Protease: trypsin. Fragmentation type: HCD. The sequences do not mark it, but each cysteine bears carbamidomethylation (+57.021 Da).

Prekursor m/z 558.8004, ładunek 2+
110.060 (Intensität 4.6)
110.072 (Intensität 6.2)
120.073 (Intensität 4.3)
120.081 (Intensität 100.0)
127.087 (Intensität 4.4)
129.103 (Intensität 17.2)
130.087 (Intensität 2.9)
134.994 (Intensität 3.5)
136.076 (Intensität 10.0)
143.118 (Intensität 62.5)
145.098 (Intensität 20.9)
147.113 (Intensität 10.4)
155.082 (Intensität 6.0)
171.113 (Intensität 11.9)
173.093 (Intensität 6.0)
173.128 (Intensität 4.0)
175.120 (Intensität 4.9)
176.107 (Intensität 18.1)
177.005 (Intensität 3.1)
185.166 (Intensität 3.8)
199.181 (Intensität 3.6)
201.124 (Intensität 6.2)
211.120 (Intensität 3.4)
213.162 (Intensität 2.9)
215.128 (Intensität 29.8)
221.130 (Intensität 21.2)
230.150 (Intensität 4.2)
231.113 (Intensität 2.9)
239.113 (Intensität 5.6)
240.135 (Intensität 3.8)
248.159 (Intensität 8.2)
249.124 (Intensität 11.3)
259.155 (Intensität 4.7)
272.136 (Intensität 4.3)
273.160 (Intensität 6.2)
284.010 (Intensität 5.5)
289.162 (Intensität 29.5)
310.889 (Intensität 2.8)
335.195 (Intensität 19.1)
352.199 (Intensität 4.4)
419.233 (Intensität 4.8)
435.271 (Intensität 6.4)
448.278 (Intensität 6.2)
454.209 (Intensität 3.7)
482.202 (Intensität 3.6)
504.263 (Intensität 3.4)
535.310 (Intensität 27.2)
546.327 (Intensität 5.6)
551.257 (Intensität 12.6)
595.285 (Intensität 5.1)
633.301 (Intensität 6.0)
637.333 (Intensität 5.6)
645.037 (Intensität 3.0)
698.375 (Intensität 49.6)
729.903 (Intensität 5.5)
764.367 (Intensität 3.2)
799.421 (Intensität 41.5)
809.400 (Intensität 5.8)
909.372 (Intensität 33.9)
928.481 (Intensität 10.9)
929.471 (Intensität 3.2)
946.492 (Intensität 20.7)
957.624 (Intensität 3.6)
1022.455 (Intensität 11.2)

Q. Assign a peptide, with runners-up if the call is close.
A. GLFTYSLSTK
ID confidence: near certain, 99%
Competing matches: none

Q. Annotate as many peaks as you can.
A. [(120.081, "immonium F"), (129.103, "y1-H2O"), (130.087, "y1-NH3"), (136.076, "immonium Y"), (143.118, "a2"), (147.113, "y1"), (171.113, "b2"), (173.128, "int(SL-CO)"), (201.124, "int(SL)"), (221.130, "int(FT-CO)"), (230.150, "y2-H2O"), (231.113, "int(FT-H2O)"), (248.159, "y2"), (249.124, "int(FT)"), (259.155, "y5-H2O^2"), (335.195, "y3"), (419.233, "b4"), (448.278, "y4"), (535.310, "y5"), (698.375, "y6"), (799.421, "y7"), (928.481, "y8-H2O"), (929.471, "y8-NH3"), (946.492, "y8")]

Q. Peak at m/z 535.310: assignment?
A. The peak at m/z 535.310 is y5: the last 5 residues (SLSTK), charge 1+.